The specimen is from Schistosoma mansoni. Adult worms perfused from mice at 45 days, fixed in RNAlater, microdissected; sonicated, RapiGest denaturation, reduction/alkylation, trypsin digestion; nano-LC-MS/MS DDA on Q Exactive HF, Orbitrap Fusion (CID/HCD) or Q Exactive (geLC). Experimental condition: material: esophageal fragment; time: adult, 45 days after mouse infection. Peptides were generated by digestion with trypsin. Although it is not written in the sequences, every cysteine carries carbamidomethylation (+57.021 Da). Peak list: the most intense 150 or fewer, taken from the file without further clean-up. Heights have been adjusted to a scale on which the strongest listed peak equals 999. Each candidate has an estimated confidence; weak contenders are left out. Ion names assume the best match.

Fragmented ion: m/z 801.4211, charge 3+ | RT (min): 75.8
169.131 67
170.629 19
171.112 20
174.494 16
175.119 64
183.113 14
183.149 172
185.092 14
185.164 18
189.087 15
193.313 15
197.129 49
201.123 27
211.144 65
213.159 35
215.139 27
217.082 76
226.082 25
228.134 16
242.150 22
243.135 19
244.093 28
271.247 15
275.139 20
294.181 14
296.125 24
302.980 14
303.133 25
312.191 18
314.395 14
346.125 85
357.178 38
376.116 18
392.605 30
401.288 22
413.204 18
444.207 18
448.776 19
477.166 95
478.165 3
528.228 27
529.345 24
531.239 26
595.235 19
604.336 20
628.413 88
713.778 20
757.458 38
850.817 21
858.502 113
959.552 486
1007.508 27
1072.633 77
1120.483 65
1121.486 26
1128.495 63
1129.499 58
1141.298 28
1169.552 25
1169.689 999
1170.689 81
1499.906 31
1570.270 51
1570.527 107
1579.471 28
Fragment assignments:
mz,ion
175.119,y1 +R
401.288,y3 +LI
529.345,y4 +Q
628.413,y5 +V
757.458,y6 +E
858.502,y7 +T
959.552,y8 +T
1072.633,y9 +I
1169.689,y10 +P
217.082,b2 +TD
346.125,b3 +E
477.166,b4 +M
1120.483,b10
189.087,a2
183.113,IS-H2O internal
183.149,IP-CO internal
197.129,IT-H2O internal
201.123,IS internal
211.144,IP internal
215.139,IT internal
226.082,NE-H2O internal
228.134,LN internal
242.150,QL internal
243.135,EI internal
244.093,NE internal
294.181,PIT-H2O internal
312.191,PIT internal
357.178,LNE internal
376.116,DEM internal
444.207,SLNE internal
478.165,b4 isotope
1121.486,b10 isotope
1170.689,y10 isotope
Candidates, best first: {"TDEMISSLNEIPITTEVQLIR": "very strong"}
Modified residues: none
Formula: C103H176N26O37S
Precursor mass error: +0.2 ppm
Share of listed intensity explained: 76%
Backbone bonds with an ion: 13 of 20
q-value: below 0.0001
Measured neutral mass: 2401.241 Da
Order not fixed by the main ion series: T1-D2, I5-E10